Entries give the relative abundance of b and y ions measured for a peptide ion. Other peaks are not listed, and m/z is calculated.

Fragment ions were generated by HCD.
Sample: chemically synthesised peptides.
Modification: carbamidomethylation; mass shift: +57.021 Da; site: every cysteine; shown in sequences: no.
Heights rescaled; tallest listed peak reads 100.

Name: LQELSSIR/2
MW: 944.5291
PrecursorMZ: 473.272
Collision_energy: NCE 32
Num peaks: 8
175.119 15 y1
242.150 34 b2
371.193 6 b3
375.235 7 y3
462.267 23 y4
575.351 29 y5
704.394 100 y6
832.452 13 y7

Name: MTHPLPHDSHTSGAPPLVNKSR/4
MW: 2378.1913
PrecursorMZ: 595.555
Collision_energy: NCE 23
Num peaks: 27
233.095 3 b2
370.154 30 b3
455.253 7 y13(3+)
455.777 28 y8(2+)
465.219 4 b8(2+)
484.264 21 y14(3+)
490.558 8 b14(3+)
504.289 18 y4
508.735 4 b9(2+)
522.909 5 b15(3+)
555.260 4 b16(3+)
563.322 6 y11(2+)
577.264 13 b10(2+)
580.291 13 b5
600.643 29 y17(3+)
603.357 13 y5
613.846 13 y12(2+)
627.788 5 b11(2+)
670.689 100 y19(3+)
682.376 5 y13(2+)
735.333 46 b14(2+)
750.058 5 y21(3+)
783.405 6 y15(2+)
813.494 11 y7
888.928 12 b17(2+)
900.461 6 y17(2+)
929.430 7 b8

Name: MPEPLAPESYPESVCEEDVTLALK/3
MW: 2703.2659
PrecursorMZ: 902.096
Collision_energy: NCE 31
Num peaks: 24
147.113 46 y1
260.197 28 y2
331.234 43 y3
444.318 26 y4
509.277 13 y9(2+)
545.366 46 y5
568.280 10 b5
589.292 9 y10(2+)
639.317 97 b6
644.434 19 y6
759.461 28 y7
795.390 45 y14(2+)
865.412 11 b8
876.922 9 y15(2+)
888.504 44 y8
952.444 29 b9
1017.546 48 y9
1115.508 100 b10
1177.577 96 y10
1276.645 22 y11
1363.677 26 y12
1428.635 10 b13
1492.720 13 y13
1589.773 26 y14

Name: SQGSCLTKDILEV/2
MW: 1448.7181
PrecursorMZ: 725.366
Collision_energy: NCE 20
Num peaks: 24
118.086 1 y1
216.098 16 b2
247.129 28 y2
273.119 3 b3
360.151 3 b4
360.213 17 y3
489.221 3 b9(2+)
520.182 2 b5
545.763 21 b10(2+)
589.310 1 y10(2+)
602.306 32 b11(2+)
633.266 7 b6
666.827 100 b12(2+)
681.850 1 y12(2+)
734.314 6 b7
817.467 6 y7
862.409 4 b8
930.551 4 y8
977.436 7 b9
1090.520 33 b10
1177.613 2 y10
1203.604 50 b11
1234.635 12 y11
1332.646 3 b12

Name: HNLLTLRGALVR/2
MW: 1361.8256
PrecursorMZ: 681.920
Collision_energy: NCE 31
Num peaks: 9
175.119 100 y1
252.109 27 b2
365.193 12 b3
387.271 21 y3
515.330 7 y5
556.369 7 y10(2+)
613.391 13 y11(2+)
885.563 5 y8
1188.721 19 b11

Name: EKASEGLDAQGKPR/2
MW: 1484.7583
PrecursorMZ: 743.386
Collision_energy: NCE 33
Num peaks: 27
175.119 5 y1
258.145 16 b2
272.172 53 y2
329.182 49 b3
400.267 5 y3
416.214 10 b4
457.288 29 y4
471.262 6 y9(2+)
535.783 4 y10(2+)
545.257 12 b5
579.299 19 y11(2+)
585.347 15 y5
614.818 43 y12(2+)
656.384 72 y6
678.865 40 y13(2+)
715.362 7 b7
771.411 51 y7
830.389 14 b8
884.495 18 y8
901.426 3 b9
941.516 99 y9
1029.485 4 b10
1070.559 43 y10
1157.591 98 y11
1214.601 13 b12
1228.628 100 y12
1311.654 2 b13

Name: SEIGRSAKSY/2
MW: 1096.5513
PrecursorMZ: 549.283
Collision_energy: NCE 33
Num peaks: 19
182.081 36 y1
217.082 63 b2
269.113 60 y2
330.166 3 b3
397.208 6 y3
415.230 7 b8(2+)
441.246 39 y8(2+)
458.746 88 b9(2+)
468.245 9 y4
505.767 7 y9(2+)
543.289 8 b5
555.277 2 y5
630.321 6 b6
701.358 31 b7
711.378 2 y6
768.400 46 y7
829.453 100 b8
881.484 55 y8
916.485 6 b9

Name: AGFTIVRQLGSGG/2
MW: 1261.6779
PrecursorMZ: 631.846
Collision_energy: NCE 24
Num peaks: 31
129.066 2 b2
133.061 23 y2
220.093 36 y3
276.134 22 b3
277.114 53 y4
373.221 1 b7(2+)
377.182 36 b4
390.198 15 y5
437.251 7 b8(2+)
443.759 2 y9(2+)
490.266 27 b5
493.793 8 b9(2+)
494.283 9 y10(2+)
518.257 9 y6
522.303 14 b10(2+)
565.819 22 b11(2+)
567.817 14 y11(2+)
589.334 10 b6
594.330 10 b12(2+)
596.328 3 y12(2+)
674.358 55 y7
745.436 15 b7
773.426 100 y8
873.494 18 b8
886.510 38 y9
986.578 61 b9
987.558 57 y10
1043.600 25 b10
1130.632 5 b11
1134.627 1 y11
1191.648 1 y12

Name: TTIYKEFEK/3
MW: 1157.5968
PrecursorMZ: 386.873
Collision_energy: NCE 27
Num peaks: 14
147.113 25 y1
203.103 25 b2
276.155 6 y2
340.684 6 y5(2+)
422.216 64 y6(2+)
423.224 26 y3
478.758 71 y7(2+)
479.250 35 b4
506.753 1 b8(2+)
529.282 52 y8(2+)
552.266 36 y4
680.361 62 y5
843.425 100 y6
956.509 2 y7

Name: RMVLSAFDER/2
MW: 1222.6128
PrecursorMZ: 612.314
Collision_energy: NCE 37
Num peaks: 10
175.119 100 y1
304.162 98 y2
658.370 14 b6
724.326 7 y6
805.439 6 b7
837.410 11 y7
920.466 66 b8
936.479 13 y8
1049.508 7 b9
1067.519 16 y9

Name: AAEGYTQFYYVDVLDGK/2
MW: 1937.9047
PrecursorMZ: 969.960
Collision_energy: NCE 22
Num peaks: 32
143.081 20 b2
147.113 12 y1
204.134 28 y2
272.124 20 b3
319.161 36 y3
329.146 16 b4
432.245 57 y4
492.209 38 b5
531.314 22 y5
593.257 24 b6
646.341 65 y6
721.315 37 b7
724.359 9 y12(2+)
745.409 36 y7
805.891 8 y13(2+)
834.401 14 y14(2+)
868.384 50 b8
898.923 52 y15(2+)
908.472 79 y8
934.441 13 y16(2+)
1031.447 36 b9
1071.536 100 y9
1194.510 14 b10
1218.604 87 y10
1293.579 26 b11
1346.663 65 y11
1408.606 13 b12
1447.710 96 y12
1507.674 21 b13
1610.774 15 y13
1620.758 8 b14
1667.795 23 y14

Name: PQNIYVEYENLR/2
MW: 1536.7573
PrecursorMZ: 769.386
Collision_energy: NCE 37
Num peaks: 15
175.119 27 y1
226.119 92 b2
288.203 8 y2
340.162 87 b3
402.246 23 y3
453.246 13 b4
531.289 8 y4
616.309 1 b5
694.352 43 y5
823.394 45 y6
922.463 56 y7
1085.526 100 y8
1198.610 30 y9
1312.653 57 y10
1440.712 7 y11

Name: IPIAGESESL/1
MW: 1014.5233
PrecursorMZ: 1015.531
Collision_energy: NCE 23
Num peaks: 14
211.144 6 b2
324.228 5 b3
395.265 22 b4
435.209 3 y4
452.287 11 b5
564.251 2 y5
581.329 70 b6
621.273 16 y6
668.361 32 b7
692.310 61 y7
797.404 100 b8
805.394 9 y8
884.436 68 b9
902.447 54 y9

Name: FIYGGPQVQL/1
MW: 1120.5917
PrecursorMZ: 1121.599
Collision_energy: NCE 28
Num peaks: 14
260.160 16 y2
261.160 30 b2
359.229 27 y3
424.223 7 b3
481.245 10 b4
538.266 26 b5
584.340 100 y5
635.319 10 b6
641.362 18 y6
698.383 11 y7
763.377 57 b7
861.446 19 y8
862.446 54 b8
990.504 9 b9